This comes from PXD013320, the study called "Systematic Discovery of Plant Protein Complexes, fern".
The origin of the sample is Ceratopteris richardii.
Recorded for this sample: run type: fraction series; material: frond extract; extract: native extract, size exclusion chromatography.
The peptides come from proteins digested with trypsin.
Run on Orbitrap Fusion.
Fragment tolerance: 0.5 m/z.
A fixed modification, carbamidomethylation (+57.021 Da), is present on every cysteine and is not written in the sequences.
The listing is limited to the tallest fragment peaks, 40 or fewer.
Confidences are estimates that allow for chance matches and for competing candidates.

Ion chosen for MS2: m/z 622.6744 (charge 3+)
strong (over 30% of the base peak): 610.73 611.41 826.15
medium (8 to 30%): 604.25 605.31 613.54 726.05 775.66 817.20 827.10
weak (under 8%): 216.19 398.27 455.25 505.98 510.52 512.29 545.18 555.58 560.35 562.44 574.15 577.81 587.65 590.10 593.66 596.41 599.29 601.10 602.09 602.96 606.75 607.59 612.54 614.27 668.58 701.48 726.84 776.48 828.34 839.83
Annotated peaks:
604.25,y5
701.48,y6
455.25,y8^2+
562.44,y10^2+
611.41,y11^2+
668.58,y12^2+
726.05,y13^2+
775.66,y14^2+
826.15,y15^2+
216.19,b2
817.20,y15-H2O^2+
398.27,b4-H2O
Peptide candidates:
1. SQTVDLVLTAHPTQSIR	99%
Chemical formula: C80H136N24O27; Monoisotopic mass: 1865.0007 Da; Precursor error: +0.4 ppm; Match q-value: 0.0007